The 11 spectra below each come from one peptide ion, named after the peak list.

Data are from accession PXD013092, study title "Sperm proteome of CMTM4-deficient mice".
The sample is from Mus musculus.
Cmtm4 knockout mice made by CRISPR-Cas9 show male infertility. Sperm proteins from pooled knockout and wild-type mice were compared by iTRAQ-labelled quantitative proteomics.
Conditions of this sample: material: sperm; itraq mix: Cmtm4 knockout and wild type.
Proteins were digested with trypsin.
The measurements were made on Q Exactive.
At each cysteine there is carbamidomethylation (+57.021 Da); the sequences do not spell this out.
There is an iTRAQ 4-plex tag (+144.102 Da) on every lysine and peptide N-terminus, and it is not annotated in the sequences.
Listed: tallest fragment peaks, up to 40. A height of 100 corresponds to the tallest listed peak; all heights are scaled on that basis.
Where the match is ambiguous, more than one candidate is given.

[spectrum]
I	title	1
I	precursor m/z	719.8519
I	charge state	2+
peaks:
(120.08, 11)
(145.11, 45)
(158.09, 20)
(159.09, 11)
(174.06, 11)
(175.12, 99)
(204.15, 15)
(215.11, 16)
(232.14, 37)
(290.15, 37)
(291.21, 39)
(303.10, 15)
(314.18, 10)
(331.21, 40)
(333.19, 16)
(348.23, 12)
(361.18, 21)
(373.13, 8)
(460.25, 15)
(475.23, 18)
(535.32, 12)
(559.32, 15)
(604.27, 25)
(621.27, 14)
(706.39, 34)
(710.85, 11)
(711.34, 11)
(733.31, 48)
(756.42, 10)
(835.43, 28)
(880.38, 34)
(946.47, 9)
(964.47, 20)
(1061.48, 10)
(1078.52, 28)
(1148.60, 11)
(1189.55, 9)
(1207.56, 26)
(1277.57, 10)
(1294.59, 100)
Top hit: SENEEFVEVGR - 99%
Formula: C58[13C]3H95N16[15N]O23
Backbone bonds with an ion: 10 of 10
From protein: cAMP-dependent protein kinase type I-alpha regulatory subunit (Prkar1a, Q9DBC7)
Taxon: Mus musculus
Fragment ions: Imm-F at 120.08, cleaved tag at 145.11, y(1)-NH3 at 158.09, y(1) at 175.12, a(1) at 204.15, y(2)-NH3 at 215.11, b(1) at 232.14, y(3)-NH3 at 314.18, y(3) at 331.21, a(2) at 333.19, b(2) at 361.18, int(ENE) at 373.13, y(4) at 460.25, b(3) at 475.23, y(5) at 559.32, b(4) at 604.27, y(6) at 706.39, p-H2O²⁺ at 710.85, p-NH3²⁺ at 711.34, b(5) at 733.31, y(7) at 835.43, b(6) at 880.38, y(8)-H2O at 946.47, y(8) at 964.47, y(9)-NH3 at 1061.48, y(9) at 1078.52, b(9)-H2O at 1189.55, b(9) at 1207.56

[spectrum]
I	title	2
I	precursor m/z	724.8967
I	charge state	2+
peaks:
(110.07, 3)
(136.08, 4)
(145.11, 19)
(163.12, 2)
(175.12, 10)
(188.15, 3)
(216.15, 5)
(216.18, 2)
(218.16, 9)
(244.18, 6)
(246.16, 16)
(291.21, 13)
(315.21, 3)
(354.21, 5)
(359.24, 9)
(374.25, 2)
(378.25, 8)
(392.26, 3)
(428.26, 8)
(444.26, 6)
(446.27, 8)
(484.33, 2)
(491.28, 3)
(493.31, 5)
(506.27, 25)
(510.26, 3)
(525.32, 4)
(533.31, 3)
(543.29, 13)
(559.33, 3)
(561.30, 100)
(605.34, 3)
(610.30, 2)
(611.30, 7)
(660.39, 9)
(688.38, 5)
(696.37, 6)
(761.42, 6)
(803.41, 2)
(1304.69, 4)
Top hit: AVEYYSVTTK - 90%
Formula: C61[13C]6H105N13[15N]2O20
Backbone bonds with an ion: 6 of 9
From protein: Constitutive coactivator of PPAR-gamma-like protein 2 (Fam120c, Q8C3F2)
Taxon: Mus musculus
Fragment ions: Imm-Y at 136.08, cleaved tag at 145.11, a(1) at 188.15, b(1) at 216.15, y(1) at 291.21, b(2) at 315.21, y(2)-H2O at 374.25, y(2) at 392.26, b(3) at 444.26, y(3) at 493.31

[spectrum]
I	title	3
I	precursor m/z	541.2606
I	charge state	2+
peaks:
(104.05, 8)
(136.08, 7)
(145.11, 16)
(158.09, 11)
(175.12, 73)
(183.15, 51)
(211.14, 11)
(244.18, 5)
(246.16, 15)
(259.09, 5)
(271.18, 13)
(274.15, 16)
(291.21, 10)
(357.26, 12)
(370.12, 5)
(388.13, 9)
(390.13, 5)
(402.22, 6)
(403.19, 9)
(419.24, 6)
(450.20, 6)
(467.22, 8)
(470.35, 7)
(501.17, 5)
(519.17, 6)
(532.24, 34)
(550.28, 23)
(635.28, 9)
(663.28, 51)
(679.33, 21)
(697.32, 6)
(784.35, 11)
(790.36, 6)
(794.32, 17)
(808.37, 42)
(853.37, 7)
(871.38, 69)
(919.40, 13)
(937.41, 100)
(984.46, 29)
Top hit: EEEMMIR - 99%
Formula: C41[13C]3H76N11[15N]O15S2
Backbone bonds with an ion: 6 of 6
From protein: Splicing factor, proline- and glutamine-rich (Sfpq, Q8VIJ6)
Taxon: Mus musculus
Fragment ions: Imm-M at 104.05, cleaved tag at 145.11, y(1)-NH3 at 158.09, y(1) at 175.12, a(1) at 246.16, int(EE) at 259.09, y(2)-NH3 at 271.18, b(1) at 274.15, int(EEM) at 390.13, y(3)-NH3 at 402.22, b(2) at 403.19, y(3) at 419.24, b(3) at 532.24, y(4) at 550.28, a(4) at 635.28, b(4) at 663.28, y(5) at 679.33, y(6)-H2O at 790.36, b(5) at 794.32, y(6) at 808.37

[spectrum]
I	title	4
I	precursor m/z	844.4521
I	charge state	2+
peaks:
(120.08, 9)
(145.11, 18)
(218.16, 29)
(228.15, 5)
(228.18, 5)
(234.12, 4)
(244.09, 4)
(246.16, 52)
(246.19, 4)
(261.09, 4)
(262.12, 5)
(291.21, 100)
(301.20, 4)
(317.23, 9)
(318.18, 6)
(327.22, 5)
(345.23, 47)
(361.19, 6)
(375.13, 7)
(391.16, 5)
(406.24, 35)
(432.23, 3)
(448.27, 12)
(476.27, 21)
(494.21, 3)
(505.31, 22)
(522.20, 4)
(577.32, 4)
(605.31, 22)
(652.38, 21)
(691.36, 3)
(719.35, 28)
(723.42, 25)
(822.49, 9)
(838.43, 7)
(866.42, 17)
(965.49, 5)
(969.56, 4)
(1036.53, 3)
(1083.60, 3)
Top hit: TVMENFVAFVDK - 99%
Formula: C72[13C]6H122N16[15N]2O21S
Backbone bonds with an ion: 11 of 11
From protein: Albumin (ALB, P02769)
Taxon: Bos taurus
Fragment ions: Imm-F at 120.08, cleaved tag at 145.11, a(1) at 218.16, int(NF-CO) at 234.12, int(EN) at 244.09, b(1) at 246.16, int(ME) at 261.09, int(NF) at 262.12, y(1) at 291.21, a(2) at 317.23, int(FVA) at 318.18, b(2)-H2O at 327.22, b(2) at 345.23, int(NFV) at 361.19, int(MEN) at 375.13, int(ENF) at 391.16, y(2) at 406.24, int(NFVA) at 432.23, a(3) at 448.27, b(3) at 476.27, y(3) at 505.31, int(MENF) at 522.20, a(4) at 577.32, b(4) at 605.31, y(4) at 652.38, a(5) at 691.36, b(5) at 719.35, y(5) at 723.42, y(6) at 822.49, a(6) at 838.43, b(6) at 866.42, b(7) at 965.49, y(7) at 969.56, b(8) at 1036.53, y(8) at 1083.60

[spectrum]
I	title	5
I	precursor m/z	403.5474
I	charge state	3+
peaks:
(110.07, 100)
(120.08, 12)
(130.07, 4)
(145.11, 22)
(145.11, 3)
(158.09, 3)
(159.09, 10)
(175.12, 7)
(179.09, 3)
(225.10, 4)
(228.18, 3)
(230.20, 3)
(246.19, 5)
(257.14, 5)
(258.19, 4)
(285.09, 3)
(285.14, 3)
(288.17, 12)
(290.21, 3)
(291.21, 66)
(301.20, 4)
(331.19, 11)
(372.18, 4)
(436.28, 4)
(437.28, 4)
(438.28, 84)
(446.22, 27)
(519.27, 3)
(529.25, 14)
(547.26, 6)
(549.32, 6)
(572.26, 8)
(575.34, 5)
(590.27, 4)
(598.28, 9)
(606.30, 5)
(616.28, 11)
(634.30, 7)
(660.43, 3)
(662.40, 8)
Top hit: WDTSHFK - 99%
Formula: C51[13C]6H81N13[15N]2O14
Backbone bonds with an ion: 6 of 6
From protein: Sperm microtubule inner protein 6 (Spmip6, F7CUE2)
Taxon: Mus musculus
Fragment ions: Imm-H at 110.07, Imm-F at 120.08, cleaved tag at 145.11, Imm-W at 159.09, int(SH) at 225.10, int(HF-CO) at 257.14, int(HF) at 285.14, y(3)²⁺ at 288.17, y(1) at 291.21, b(1) at 331.19, y(2) at 438.28, b(2) at 446.22, a(3) at 519.27, b(3)-H2O at 529.25, b(3) at 547.26, y(3) at 575.34, a(4) at 606.30, b(4)-H2O at 616.28, b(4) at 634.30

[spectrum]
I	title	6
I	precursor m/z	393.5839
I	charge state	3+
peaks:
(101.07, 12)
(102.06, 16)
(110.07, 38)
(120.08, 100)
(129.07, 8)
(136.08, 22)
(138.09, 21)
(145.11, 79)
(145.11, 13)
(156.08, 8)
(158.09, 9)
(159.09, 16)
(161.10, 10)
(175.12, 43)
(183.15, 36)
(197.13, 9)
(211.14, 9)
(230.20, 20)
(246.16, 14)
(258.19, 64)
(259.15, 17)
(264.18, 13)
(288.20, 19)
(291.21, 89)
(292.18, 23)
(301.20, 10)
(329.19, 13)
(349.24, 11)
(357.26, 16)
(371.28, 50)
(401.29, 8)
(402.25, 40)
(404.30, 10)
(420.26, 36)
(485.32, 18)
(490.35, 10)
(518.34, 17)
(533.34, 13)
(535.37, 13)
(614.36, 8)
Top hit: IIFQLEK - 95%
Formula: C51[13C]6H95N11[15N]2O13
Backbone bonds with an ion: 6 of 6
Fragment ions: Imm-Q at 101.07, Imm-E at 102.06, Imm-F at 120.08, cleaved tag at 145.11, a(1) at 230.20, b(1) at 258.19, y(1) at 291.21, b(2) at 371.28, y(2)-H2O at 402.25, y(2) at 420.26, a(3) at 490.35, b(3) at 518.34, y(3) at 533.34

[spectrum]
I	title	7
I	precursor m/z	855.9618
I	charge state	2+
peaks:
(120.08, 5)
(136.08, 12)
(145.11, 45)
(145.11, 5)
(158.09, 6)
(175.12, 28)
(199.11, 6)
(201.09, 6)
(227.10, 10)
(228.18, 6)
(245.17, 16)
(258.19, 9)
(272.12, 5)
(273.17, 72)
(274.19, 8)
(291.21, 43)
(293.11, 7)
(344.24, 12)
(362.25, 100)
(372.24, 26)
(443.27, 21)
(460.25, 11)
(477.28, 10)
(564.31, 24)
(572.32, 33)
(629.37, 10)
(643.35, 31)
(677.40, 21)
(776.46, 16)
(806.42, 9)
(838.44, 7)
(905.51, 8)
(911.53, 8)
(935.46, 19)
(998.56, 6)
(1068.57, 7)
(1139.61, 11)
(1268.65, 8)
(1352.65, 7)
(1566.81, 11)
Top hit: QVAEAYEVLSDAK - 99%
Formula: C70[13C]6H123N17[15N]2O25
Backbone bonds with an ion: 12 of 12
From protein: DnaJ homolog subfamily B member 6 (Dnajb6, O54946)
Taxon: Mus musculus
Fragment ions: Imm-Y at 136.08, cleaved tag at 145.11, int(AE) at 201.09, a(1) at 245.17, int(AEA) at 272.12, b(1) at 273.17, y(1)-NH3 at 274.19, y(1) at 291.21, int(YE) at 293.11, a(2) at 344.24, y(2) at 362.25, b(2) at 372.24, b(3) at 443.27, y(3)-NH3 at 460.25, y(3) at 477.28, y(4) at 564.31, b(4) at 572.32, b(5) at 643.35, y(5) at 677.40, y(6) at 776.46, b(6) at 806.42, y(7) at 905.51, b(7) at 935.46, y(8) at 1068.57, y(9) at 1139.61, y(10) at 1268.65

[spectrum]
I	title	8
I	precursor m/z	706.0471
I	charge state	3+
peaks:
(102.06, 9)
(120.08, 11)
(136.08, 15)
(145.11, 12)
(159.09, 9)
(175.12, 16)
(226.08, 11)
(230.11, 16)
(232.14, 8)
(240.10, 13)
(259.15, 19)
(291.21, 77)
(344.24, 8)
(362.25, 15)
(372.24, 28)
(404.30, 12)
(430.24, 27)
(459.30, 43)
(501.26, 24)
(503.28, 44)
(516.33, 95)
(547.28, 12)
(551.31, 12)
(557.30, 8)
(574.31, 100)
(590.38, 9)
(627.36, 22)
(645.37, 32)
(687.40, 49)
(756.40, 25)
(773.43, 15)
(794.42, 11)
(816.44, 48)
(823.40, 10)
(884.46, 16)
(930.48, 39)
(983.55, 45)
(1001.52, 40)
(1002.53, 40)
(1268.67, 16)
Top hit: NIMALENAITQQEGPAK - 99%
Formula: C85[13C]6H154N24[15N]2O29S
Backbone bonds with an ion: 15 of 16
From protein: Tektin-1 (Tekt1, Q9DAJ2)
Taxon: Mus musculus
Fragment ions: Imm-E at 102.06, cleaved tag at 145.11, int(TQ) at 230.11, b(1) at 259.15, y(1) at 291.21, a(2) at 344.24, y(2) at 362.25, b(2) at 372.24, y(3) at 459.30, b(3) at 503.28, y(4) at 516.33, b(4) at 574.31, y(5)-H2O at 627.36, y(5) at 645.37, b(5) at 687.40, y(6)-NH3 at 756.40, y(6) at 773.43, b(6) at 816.44, y(7)-NH3 at 884.46, b(7) at 930.48, b(8) at 1001.52, y(8) at 1002.53

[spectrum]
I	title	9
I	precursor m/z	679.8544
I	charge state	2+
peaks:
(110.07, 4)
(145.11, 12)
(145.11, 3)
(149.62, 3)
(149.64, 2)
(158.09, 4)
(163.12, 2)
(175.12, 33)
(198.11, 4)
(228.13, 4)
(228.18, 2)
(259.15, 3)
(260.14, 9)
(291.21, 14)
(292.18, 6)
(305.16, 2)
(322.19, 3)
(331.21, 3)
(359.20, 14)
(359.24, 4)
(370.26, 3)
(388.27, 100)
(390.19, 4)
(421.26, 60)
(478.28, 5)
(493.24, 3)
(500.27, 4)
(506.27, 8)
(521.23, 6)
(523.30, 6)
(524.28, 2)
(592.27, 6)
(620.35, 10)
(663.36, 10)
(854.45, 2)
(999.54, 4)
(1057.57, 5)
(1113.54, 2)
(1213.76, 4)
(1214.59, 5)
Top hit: TCVQEITAHR - 90%
Formula: C53[13C]3H95N18[15N]O18S
Backbone bonds with an ion: 3 of 9
Fragment ions: Imm-H at 110.07, cleaved tag at 145.11, y(1)-NH3 at 158.09, y(1) at 175.12, y(7) at 854.45, y(9) at 1113.54

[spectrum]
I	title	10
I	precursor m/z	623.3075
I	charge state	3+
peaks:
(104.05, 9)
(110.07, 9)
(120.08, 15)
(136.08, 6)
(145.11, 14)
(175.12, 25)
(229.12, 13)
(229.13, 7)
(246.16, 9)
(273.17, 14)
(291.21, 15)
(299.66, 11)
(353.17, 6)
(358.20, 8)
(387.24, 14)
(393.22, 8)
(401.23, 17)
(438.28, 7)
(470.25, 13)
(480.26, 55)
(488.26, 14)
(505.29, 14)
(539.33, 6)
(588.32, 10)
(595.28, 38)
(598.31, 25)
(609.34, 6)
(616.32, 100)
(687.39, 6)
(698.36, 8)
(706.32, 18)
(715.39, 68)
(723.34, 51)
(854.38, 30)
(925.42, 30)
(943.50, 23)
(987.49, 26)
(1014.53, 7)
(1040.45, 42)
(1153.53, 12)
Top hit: QQSQVLDAMQDSFAR - 99%
Formula: C75[13C]3H126N23[15N]O27S
Backbone bonds with an ion: 14 of 14
From protein: Clusterin (Clu, Q06890)
Taxon: Mus musculus
Fragment ions: Imm-M at 104.05, Imm-F at 120.08, cleaved tag at 145.11, y(1) at 175.12, int(LD) at 229.12, y(2)-NH3 at 229.13, y(2) at 246.16, b(1) at 273.17, y(6)-H2O²⁺ at 353.17, y(3) at 393.22, b(2) at 401.23, b(3)-H2O at 470.25, y(4) at 480.26, b(3) at 488.26, a(4) at 588.32, y(5) at 595.28, b(4)-H2O at 598.31, b(4) at 616.32, a(5) at 687.39, b(5)-NH3 at 698.36, y(6)-NH3 at 706.32, b(5) at 715.39, y(6) at 723.34, y(7) at 854.38, y(8) at 925.42, b(7) at 943.50, b(8) at 1014.53, y(9) at 1040.45, y(10) at 1153.53

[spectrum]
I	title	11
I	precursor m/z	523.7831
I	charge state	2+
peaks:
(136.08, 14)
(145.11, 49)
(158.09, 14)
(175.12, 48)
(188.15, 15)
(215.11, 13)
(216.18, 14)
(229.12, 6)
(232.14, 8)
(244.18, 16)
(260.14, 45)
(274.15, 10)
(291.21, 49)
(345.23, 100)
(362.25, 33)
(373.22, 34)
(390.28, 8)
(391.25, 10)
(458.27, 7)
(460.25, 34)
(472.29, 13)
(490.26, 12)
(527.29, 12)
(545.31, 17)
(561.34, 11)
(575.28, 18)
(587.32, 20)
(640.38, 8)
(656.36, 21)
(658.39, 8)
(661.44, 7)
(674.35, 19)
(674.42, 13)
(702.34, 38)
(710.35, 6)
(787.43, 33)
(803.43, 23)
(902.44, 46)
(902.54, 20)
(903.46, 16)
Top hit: DLVDDIGR - 99%
Formula: C41[13C]3H75N12[15N]O16
Backbone bonds with an ion: 7 of 7
From protein: Phospholipid-transporting ATPase IK (Atp8b3, Q6UQ17)
Taxon: Mus musculus
Fragment ions: cleaved tag at 145.11, y(1)-NH3 at 158.09, y(1) at 175.12, y(2)-NH3 at 215.11, int(DI) at 229.12, y(2) at 232.14, b(1) at 260.14, y(3) at 345.23, b(2) at 373.22, y(4) at 460.25, b(3) at 472.29, y(5) at 575.28, b(4) at 587.32, y(6) at 674.35, b(5) at 702.34, y(7) at 787.43